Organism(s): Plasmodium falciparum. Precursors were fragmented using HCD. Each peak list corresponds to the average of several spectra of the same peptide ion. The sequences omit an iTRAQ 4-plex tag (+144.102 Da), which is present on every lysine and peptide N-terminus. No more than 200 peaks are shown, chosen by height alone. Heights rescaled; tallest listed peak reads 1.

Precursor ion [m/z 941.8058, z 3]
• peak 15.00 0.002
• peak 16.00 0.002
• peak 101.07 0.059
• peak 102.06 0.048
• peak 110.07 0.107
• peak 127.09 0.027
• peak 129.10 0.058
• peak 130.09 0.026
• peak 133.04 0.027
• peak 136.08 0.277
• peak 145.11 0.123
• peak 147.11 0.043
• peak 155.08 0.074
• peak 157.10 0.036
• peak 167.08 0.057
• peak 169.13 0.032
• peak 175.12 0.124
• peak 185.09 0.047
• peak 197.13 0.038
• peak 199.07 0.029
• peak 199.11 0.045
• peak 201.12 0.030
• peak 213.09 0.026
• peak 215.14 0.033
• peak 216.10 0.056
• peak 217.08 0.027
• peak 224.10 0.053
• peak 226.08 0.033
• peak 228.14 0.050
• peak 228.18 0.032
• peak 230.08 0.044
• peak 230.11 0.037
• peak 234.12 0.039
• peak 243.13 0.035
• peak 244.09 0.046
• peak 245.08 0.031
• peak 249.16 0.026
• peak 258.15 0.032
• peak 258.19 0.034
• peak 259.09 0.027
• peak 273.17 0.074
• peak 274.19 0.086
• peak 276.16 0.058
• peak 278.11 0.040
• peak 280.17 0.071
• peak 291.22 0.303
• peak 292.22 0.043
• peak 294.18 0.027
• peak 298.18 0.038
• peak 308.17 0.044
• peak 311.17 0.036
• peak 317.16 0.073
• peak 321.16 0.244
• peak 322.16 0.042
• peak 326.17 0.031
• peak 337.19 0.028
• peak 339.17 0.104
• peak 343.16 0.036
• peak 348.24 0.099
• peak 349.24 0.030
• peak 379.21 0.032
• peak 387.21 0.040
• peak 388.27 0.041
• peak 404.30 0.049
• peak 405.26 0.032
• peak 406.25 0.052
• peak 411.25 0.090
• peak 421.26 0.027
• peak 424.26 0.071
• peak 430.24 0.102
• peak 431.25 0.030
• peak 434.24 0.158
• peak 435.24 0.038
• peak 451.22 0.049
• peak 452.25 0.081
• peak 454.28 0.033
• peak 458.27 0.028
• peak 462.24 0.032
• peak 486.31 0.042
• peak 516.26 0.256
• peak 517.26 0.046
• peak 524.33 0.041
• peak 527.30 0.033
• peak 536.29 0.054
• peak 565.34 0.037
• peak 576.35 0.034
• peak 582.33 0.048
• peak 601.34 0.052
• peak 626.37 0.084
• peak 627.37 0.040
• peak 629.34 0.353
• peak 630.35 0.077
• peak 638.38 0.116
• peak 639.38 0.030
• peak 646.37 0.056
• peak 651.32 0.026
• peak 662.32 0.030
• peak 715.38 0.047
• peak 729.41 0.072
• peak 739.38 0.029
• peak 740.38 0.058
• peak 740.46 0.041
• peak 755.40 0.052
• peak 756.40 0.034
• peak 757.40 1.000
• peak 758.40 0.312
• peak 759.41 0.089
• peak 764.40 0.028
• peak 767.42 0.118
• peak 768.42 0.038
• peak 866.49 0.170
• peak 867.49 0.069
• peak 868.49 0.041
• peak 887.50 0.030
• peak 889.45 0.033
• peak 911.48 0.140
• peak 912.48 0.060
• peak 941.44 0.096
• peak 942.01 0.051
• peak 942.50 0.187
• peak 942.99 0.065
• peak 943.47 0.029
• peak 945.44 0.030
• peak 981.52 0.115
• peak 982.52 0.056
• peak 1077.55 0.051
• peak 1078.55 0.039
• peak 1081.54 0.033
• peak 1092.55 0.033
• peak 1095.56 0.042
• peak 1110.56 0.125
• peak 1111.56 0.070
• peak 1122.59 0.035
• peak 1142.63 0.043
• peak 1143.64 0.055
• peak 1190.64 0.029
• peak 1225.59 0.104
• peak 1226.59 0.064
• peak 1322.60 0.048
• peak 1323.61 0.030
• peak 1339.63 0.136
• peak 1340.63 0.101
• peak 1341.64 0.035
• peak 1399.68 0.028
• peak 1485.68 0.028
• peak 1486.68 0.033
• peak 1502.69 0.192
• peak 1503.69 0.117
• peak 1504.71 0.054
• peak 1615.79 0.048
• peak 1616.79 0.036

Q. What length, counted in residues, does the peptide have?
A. Residue count: 23.

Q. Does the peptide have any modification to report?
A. None to report.

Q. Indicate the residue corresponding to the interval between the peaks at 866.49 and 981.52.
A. The residue mass of aspartate (D) is 115.03, which matches the gap of 115.03.

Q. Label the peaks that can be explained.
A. 101.07 (imm Q), 102.06 (imm E), 110.07 (imm H), 127.09 (int PG-CO), 136.08 (imm Y), 145.11 (whole tag), 155.08 (int PG), 157.10 (int PS-CO), 167.08 (int PS-H2O), 175.12 (y1+), 185.09 (int PS), 201.12 (int SL), 215.14 (int EL-CO), 216.10 (int NE-CO), 217.08 (int DE-CO), 226.08 (int NE-H2O), 228.14 (int NL), 230.08 (int ND), 243.13 (int EL), 244.09 (int NE), 245.08 (int DE), 273.17 (b1+), 274.19 (y2+), 278.11 (int YN), 280.17 (int PSL-H2O), 298.18 (int PSL), 339.17 (int PGPS), 343.16 (int VEN), 387.21 (b2+), 411.25 (y3+), 452.25 (int PGPSL), 516.26 (b3+), 517.26 (b3+ iso1), 524.33 (y4+), 565.34 (int PGPSLI), 601.34 (a4+), 629.34 (b4+), 630.35 (b4+ iso1), 638.38 (y5+), 639.38 (y5+ iso1), 729.41 (a5+), 739.38 (b5-H2O+), 740.38 (b5-NH3+), 757.40 (b5+), 758.40 (b5+ iso1), 759.41 (b5+ iso2), 767.42 (y6+), 768.42 (y6+ iso1), 866.49 (y7+), 867.49 (y7+ iso1), 868.49 (y7+ iso2), 911.48 (b7+), 912.48 (b7+ iso1), 981.52 (y8+), 982.52 (y8+ iso1), 1077.55 (b9-H2O+), 1078.55 (b9-H2O+ iso1), 1092.55 (y9-H2O+), 1095.56 (b9+), 1110.56 (y9+), 1111.56 (y9+ iso1), 1190.64 (b10-H2O+), 1225.59 (y10+), 1226.59 (y10+ iso1), 1322.60 (y11-NH3+), 1323.61 (y11-NH3+ iso1), 1339.63 (y11+), 1340.63 (y11+ iso1), 1341.64 (y11+ iso2), 1485.68 (y12-NH3+), 1486.68 (y12-NH3+ iso1), 1502.69 (y12+), 1503.69 (y12+ iso1), 1504.71 (y12+ iso2), 1615.79 (y13+), 1616.79 (y13+ iso1)

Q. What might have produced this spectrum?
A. QNELQPGPSLIYNDEDVENLHVR, 99%

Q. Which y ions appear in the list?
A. y1, y2, y3, y4, y5, y6, y7, y8, y9, y10, y11, y12 and y13.